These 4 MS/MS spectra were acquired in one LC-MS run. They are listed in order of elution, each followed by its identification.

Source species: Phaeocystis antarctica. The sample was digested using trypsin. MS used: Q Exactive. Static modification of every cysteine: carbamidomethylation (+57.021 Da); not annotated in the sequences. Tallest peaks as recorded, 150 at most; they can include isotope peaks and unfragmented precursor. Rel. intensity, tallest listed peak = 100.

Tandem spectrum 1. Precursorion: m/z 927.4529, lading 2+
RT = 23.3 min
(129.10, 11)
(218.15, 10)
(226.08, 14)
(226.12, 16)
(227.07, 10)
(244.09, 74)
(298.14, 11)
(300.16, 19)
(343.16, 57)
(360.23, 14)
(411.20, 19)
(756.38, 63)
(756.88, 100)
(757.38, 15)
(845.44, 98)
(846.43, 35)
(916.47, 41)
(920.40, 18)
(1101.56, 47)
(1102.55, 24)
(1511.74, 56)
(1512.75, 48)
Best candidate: QDVPAGGQGGAAPATSEAAAK, 90%
Formula: C76H124N24O30
Monoisotopic mass: 1852.8915 Da
Matched intensity: 94%
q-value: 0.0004
Marked peaks: y1-H2O 129.10; y2 218.15; b2-H2O 226.08; internal-PAG 226.12; b2-NH3 227.07; b2 244.09; b3 343.16; y4 360.23; internal-PAGGQ 411.20; y18^2+ 756.38; y18^2+ M+1 756.88; y18^2+ M+2 757.38; y9 845.44; y9 M+1 846.43; y10 916.47; y13 1101.56; y13 M+1 1102.55; y18 1511.74; y18 M+1 1512.75

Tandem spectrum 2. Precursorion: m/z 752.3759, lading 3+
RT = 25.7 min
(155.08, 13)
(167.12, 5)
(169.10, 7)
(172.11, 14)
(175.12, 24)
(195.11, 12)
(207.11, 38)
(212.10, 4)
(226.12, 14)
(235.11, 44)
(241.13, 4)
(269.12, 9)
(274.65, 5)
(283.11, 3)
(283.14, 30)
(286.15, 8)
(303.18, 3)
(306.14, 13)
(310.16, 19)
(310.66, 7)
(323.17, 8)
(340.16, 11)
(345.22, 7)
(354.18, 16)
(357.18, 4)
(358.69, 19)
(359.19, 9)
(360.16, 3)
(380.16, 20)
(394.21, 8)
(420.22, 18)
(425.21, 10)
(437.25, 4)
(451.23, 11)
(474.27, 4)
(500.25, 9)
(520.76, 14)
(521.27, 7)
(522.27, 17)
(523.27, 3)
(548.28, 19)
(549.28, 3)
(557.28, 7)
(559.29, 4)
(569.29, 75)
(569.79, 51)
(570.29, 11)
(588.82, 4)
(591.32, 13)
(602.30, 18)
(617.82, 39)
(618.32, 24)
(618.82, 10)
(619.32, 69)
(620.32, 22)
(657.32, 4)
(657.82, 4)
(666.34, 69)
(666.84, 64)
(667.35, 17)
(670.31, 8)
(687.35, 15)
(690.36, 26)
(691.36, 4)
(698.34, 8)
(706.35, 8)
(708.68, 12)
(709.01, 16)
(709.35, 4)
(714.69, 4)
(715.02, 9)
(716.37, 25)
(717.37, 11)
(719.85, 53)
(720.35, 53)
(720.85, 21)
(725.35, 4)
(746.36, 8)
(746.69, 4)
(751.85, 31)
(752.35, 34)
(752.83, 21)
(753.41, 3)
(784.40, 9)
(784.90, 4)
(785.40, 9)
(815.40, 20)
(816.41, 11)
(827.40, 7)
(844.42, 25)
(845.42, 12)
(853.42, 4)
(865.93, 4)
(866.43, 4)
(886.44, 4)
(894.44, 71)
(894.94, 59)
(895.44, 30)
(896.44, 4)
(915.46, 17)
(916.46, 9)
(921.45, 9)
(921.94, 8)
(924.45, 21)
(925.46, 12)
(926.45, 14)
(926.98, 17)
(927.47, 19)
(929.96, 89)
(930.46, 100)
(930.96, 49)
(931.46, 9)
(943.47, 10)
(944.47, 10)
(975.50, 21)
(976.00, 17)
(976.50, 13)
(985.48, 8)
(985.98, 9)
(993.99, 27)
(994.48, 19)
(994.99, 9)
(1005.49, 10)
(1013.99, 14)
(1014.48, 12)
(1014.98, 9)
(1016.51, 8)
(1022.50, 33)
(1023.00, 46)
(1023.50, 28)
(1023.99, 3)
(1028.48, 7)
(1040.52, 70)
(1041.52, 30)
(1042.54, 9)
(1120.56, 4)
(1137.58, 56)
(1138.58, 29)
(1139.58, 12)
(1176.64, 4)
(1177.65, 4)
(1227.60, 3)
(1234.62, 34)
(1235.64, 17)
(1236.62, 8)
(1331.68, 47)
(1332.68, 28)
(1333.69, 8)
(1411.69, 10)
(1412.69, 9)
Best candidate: AYAPPPQQAPPPPQQQQQQR, 90%
Formula: C99H151N31O30
Monoisotopic mass: 2254.1243 Da
Matched intensity: 45%
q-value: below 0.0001
Marked peaks: y1 175.12; a2 207.11; b2 235.11; y2-NH3 286.15; y2 303.18; b3 306.14; internal-PPQ 323.17; internal-PQQ 354.18; internal-QAPP 394.21; internal-PPPQ 420.22; internal-PQQA 425.21; internal-PPQQ 451.23; b5 500.25; y8^2+ 520.76; y8^2+ M+1 521.27; internal-PPQQA 522.27; internal-PPQQA M+1 523.27; internal-PPPQQ 548.28; internal-PPPQQ M+1 549.28; y4 559.29; y9^2+ 569.29; y9^2+ M+1 569.79; y9^2+ M+2 570.29; y10^2+ 617.82; y10^2+ M+1 618.32; y10^2+ M+2 618.82; internal-PPPQQA 619.32; internal-PPPQQA M+1 620.32; y11^2+ 666.34; y11^2+ M+1 666.84; y11^2+ M+2 667.35; y5 687.35; b7 725.35; y6 815.40; y6 M+1 816.41; b8 853.42; b9 924.45; b9 M+1 925.46; y16^2+ 926.98; y16^2+ M+1 927.47; y7 943.47; y7 M+1 944.47; y17^2+ 975.50; y17^2+ M+1 976.00; y17^2+ M+2 976.50; y8 1040.52; y8 M+1 1041.52; y9-NH3 1120.56; y9 1137.58; y9 M+1 1138.58; y9 M+2 1139.58; y10 1234.62; y11 1331.68; y11 M+1 1332.68; y11 M+2 1333.69

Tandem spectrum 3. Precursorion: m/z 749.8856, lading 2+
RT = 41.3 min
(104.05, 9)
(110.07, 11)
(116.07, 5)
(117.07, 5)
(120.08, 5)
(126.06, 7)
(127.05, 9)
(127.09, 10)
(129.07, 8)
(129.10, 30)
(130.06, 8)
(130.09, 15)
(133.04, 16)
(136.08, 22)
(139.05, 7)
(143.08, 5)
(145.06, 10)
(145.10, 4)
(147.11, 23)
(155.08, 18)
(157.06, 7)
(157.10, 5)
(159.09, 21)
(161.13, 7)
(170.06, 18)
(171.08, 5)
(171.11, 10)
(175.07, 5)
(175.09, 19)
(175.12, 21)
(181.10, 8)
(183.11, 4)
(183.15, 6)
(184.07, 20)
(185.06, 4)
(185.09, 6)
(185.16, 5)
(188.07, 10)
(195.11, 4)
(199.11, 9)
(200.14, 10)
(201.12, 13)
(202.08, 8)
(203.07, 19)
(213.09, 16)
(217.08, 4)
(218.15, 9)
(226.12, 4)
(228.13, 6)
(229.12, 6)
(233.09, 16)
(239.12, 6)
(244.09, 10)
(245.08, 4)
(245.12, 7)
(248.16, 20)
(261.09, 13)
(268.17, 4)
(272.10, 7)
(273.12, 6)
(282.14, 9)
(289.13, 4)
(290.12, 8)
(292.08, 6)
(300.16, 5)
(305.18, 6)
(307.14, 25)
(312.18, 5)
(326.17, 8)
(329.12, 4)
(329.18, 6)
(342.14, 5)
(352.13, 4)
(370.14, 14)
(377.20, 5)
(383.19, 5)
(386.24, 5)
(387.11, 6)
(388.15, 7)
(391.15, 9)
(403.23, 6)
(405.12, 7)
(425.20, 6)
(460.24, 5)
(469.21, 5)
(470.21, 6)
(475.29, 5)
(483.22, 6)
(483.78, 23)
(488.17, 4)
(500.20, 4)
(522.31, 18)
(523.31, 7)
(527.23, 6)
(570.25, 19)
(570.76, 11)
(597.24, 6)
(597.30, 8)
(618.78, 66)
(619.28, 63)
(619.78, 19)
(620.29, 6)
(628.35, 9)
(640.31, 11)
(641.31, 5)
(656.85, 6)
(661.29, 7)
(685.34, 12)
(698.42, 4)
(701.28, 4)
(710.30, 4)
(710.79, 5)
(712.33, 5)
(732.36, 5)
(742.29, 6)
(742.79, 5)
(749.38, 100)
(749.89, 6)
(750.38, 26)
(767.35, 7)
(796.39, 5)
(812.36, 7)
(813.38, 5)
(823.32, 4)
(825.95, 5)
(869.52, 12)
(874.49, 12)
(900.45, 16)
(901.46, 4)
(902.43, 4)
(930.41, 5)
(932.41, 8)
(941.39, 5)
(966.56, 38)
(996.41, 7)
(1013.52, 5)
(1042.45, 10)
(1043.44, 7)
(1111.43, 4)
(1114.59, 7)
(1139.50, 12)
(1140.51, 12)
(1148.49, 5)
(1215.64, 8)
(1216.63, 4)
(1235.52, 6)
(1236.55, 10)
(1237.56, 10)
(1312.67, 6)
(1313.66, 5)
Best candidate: WPTTLSQGPQGQAK, 90%
Formula: C66H103N19O21
Monoisotopic mass: 1497.7576 Da
Matched intensity: 14%
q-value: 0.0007
Marked peaks: y1-H2O 129.10; y1-NH3 130.09; y1 147.11; imm. W 159.09; y2-H2O 200.14; y2-NH3 201.12; y2 218.15; y3-NH3 329.18; y4 403.23; y6 628.35; y13^2+ 656.85; prec^2+ 749.89; b7-H2O 796.39; y9 900.45; y9 M+1 901.46; y10 1013.52; y11 1114.59; y12 1215.64; y12 M+1 1216.63; y13 1312.67

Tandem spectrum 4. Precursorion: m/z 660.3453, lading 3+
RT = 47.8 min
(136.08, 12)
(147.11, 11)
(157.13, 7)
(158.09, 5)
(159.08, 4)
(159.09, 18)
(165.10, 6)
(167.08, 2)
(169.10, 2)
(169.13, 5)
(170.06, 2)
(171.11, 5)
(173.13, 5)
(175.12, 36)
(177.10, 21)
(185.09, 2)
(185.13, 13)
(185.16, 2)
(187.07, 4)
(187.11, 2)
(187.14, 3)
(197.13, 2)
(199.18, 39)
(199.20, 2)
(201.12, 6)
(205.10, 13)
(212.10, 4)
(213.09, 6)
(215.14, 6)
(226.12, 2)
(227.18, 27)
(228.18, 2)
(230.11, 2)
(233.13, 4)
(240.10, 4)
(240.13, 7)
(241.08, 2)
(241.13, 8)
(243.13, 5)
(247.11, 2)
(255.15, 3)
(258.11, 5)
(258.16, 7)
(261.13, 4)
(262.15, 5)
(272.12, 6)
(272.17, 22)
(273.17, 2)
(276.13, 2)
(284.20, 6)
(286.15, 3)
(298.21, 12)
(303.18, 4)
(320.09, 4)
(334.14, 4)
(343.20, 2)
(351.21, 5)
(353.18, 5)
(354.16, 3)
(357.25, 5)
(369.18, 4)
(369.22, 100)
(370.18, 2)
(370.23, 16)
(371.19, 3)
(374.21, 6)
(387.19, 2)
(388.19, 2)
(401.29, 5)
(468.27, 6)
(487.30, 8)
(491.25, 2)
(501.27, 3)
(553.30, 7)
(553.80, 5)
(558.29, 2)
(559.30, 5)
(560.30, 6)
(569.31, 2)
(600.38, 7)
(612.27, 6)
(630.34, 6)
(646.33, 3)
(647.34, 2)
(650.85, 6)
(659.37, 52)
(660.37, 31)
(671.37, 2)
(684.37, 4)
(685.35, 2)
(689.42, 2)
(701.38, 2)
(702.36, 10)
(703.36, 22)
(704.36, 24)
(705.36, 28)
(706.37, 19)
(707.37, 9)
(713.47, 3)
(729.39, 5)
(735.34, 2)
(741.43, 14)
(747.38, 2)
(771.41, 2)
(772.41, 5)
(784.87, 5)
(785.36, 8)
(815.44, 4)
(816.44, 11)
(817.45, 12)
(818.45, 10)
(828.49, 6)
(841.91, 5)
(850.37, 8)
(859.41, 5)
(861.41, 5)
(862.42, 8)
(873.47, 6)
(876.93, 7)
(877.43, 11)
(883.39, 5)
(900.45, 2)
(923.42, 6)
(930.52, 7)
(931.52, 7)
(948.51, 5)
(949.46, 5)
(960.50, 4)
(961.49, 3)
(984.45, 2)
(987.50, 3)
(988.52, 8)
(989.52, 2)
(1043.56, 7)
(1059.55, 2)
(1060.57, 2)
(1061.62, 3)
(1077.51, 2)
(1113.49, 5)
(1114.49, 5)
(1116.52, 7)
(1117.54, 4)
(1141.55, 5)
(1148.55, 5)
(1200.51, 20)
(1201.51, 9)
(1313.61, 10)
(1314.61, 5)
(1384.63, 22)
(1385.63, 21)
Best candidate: LIAISTEGVDRPDGADPPR, 90%
Formula: C84H139N25O30
Monoisotopic mass: 1978.0120 Da
Matched intensity: 28%
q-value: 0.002
Marked peaks: y1-NH3 158.09; y1 175.12; a2 199.18; b2 227.18; b2 M+1 228.18; y2-NH3 255.15; internal-GVD 272.12; y2 272.17; y2 M+1 273.17; b3 298.21; y3-H2O 351.21; y3 369.22; y3 M+1 370.23; internal-TEGV 387.19; b11-H2O^2+ 569.31; b13^2+ 684.37; b14-NH3^2+ 704.36; y15^2+ 784.87; y17^2+ 876.93; y17^2+ M+1 877.43; y10-H2O 1077.51